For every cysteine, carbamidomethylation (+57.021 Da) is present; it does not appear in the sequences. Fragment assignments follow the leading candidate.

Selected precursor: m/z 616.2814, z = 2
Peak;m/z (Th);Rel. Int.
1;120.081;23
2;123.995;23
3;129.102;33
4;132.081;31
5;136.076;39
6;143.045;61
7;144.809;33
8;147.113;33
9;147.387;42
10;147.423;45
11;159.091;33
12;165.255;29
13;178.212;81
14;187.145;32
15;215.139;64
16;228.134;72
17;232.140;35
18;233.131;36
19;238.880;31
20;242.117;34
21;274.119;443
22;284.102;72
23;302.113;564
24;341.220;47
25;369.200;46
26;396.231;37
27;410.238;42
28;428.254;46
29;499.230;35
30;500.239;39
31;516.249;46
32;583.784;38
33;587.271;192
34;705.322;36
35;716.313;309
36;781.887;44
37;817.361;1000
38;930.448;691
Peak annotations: 232.14 is y2, 369.20 is y3, 500.24 is y4, 587.27 is y5, 716.31 is y6, 817.36 is y7, 930.45 is y8, 302.11 is b2, 516.25 is b4, 284.10 is b2-H2O, 274.12 is a2, 187.15 is int. LT-CO, 215.14 is int. LT, 159.09 is immonium W
First choice: DWLTESMHGR
Posterior probability: 99%
PTMs: none; Molecular formula: C52H78N16O17S; Mass error: +2.5 ppm; Backbone bonds with an ion: 7 of 9; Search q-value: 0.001; Neutral mass: 1230.548 Da; Specificity: one end was not made by the enzyme; Stretches of unproven order: D1-W2, G9-R10

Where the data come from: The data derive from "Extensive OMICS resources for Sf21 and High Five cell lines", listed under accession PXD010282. The study's record names Spodoptera frugiperda and Trichoplusia ni. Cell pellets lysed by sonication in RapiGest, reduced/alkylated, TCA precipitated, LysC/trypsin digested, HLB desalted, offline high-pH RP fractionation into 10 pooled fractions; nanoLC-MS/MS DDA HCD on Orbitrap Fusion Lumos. The sample: strain: High Five; material: cells; extract: tryptic peptides, high pH reversed-phase prefractionated; method: MaxQuant Andromeda peak list, HCD FTMS. The sample was digested using trypsin. Note that fragments of known charge are reported as if singly charged.